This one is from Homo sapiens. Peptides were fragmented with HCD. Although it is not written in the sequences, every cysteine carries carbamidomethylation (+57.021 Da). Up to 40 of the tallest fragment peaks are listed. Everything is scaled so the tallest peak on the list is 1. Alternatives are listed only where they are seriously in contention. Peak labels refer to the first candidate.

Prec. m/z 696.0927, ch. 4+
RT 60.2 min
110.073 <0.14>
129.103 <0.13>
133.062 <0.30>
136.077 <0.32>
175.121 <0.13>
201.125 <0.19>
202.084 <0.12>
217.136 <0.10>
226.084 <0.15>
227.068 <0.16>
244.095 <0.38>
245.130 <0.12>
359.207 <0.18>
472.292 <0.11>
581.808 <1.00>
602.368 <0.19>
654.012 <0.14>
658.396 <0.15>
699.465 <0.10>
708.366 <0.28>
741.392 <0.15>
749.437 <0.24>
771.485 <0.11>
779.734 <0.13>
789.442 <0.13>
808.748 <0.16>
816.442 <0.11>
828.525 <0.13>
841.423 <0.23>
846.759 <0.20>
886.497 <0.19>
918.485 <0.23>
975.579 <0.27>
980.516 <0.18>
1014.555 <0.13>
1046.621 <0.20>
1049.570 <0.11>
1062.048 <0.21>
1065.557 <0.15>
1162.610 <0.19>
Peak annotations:
175.121  y1 +R
602.368  y5
749.437  y6 +F
886.497  y7 +H
1014.555  y8 +Q
816.442  y13(2+)
980.516  y16(2+) +AQE
654.012  y16(3+)
1062.048  y17(2+) +Y
708.366  y17(3+)
741.392  y18(3+) +V
779.734  y19(3+) +D
808.748  y20(3+) +S
846.759  y21(3+) +N
244.095  b2 +DQ
226.084  b2-18
227.068  b2-17
202.084  int NS
110.073  immonium H
136.077  immonium Y
Interpretation: DQNSDVYAQEKQDFVQHFSQIVR (99%)
Modified residues: none | Calculated monoisotopic mass: 2780.3154 Da | Error: +9.4 ppm | From protein: Farnesyl pyrophosphate synthase (FDPS, P14324) | Location: 70-92 | Organism: Homo sapiens